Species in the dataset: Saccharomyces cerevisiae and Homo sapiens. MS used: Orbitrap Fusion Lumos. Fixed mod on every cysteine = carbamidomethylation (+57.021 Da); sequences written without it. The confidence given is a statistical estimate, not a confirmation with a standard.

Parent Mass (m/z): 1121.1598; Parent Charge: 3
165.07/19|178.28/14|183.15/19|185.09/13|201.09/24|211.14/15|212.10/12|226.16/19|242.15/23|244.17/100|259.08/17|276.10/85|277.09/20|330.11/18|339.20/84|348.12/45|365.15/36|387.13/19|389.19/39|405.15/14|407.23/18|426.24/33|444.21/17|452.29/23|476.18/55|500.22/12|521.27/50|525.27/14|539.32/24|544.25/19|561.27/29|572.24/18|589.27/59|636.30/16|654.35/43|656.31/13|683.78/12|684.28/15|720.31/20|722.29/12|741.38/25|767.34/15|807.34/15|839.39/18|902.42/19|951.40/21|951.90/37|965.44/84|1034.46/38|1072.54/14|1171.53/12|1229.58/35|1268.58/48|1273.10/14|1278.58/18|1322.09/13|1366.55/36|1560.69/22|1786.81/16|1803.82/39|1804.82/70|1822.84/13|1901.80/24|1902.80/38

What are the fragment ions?
244.17 y2+
407.23 y3+
521.27 y4+
636.30 y5+
767.34 y6+
965.44 y8+
1366.55 y11+
683.78 y11++
1901.80 y16+
951.40 y16++
201.09 b2+
348.12 b3+
476.18 b4+
589.27 b5+
720.31 b6+
807.34 b7+
226.16 y2-H2O+
1034.46 y9-H3PO4+
1171.53 y10-H3PO4+
1268.58 y11-H3PO4+
1803.82 y16-H3PO4+
902.42 y16-H3PO4++
330.11 b3-H2O+
525.27 b5-CH4SO+
572.24 b5-NH3+
656.31 b6-CH4SO+
561.27 a5+
183.15 internal-PL-CO
185.09 internal-SP
211.14 internal-PL
242.15 internal-QL
259.08 internal-EM(ox)-H2O
276.10 internal-M(ox)Q
277.09 internal-EM(ox)
339.20 internal-PLQ
387.13 internal-EM(ox)Q-H2O
389.19 internal-M(ox)QL
405.15 internal-EM(ox)Q
426.24 internal-SPLQ
444.21 internal-QISD
452.29 internal-PLQI
539.32 internal-PLQIS
654.35 internal-PLQISD
722.29 internal-PTMDNY
684.28 y11++ iso1
951.90 y16++ iso1
1804.82 y16-H3PO4+ iso1
1902.80 y16+ iso1

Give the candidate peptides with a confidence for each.
AEM(ox)QLMSPLQISDPFGSFPHS(ph)PTMDNYPK, confident